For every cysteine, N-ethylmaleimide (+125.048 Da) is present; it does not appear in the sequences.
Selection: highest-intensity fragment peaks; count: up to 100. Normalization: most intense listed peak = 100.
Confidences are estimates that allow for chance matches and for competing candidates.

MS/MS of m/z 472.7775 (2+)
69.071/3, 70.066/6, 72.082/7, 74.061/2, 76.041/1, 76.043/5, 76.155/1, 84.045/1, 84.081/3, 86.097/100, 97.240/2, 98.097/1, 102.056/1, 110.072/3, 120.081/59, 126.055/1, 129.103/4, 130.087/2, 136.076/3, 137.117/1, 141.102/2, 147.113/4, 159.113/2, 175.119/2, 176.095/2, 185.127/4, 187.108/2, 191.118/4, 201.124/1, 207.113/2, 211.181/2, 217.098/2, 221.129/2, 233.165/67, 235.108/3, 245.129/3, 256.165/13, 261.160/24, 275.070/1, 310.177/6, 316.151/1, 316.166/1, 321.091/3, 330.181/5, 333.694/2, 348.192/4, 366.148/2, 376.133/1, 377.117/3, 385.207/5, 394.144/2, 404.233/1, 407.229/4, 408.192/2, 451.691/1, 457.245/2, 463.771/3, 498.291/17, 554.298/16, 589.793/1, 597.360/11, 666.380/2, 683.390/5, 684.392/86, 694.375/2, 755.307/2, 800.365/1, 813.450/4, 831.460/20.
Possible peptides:
#1 IFSVLEAR[Label:13C(6)15N(4)], near certain
Mods: a heavy SILAC label on R8; Chemical formula: C37[13C]6H71N7[15N]4O12; Matched intensity: 80%; Backbone bonds with an ion: 7 of 7; From protein: histidine--tRNA ligase (HisRS, Q8IQX8); Residues: 447-454; Observed mass: 943.540 Da; Order taken from the database: none
Marked peaks:
y1 185.127
y2 256.165
y3 385.207
y4 498.291
y5 597.360
y6 684.392
y7 831.460
b2 261.160
b3 348.192
y6-H2O 666.380
y6-H2O 2+ 333.694
y7-H2O 813.450
y7-H2O 2+ 407.229
b3-H2O 330.181
a2 233.165
p-H2O 2+ 463.771
SV-CO internal 159.113
SV internal 187.108
FS-CO internal 207.113
FS-H2O internal 217.098
FS internal 235.108
immonium V 72.082
immonium E-H2O 84.045
immonium L/I 86.097
immonium E 102.056
immonium F 120.081

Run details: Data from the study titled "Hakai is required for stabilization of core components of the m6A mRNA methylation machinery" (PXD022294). The sample was prepared from Drosophila melanogaster. Conditions of this sample: strain: S2R+; material: cells; silac mix: Hakai knockdown (heavy) vs lacZ control knockdown (light), forward. Cleavage enzyme: trypsin. Instrument and fragmentation method: Q Exactive Plus, HCD.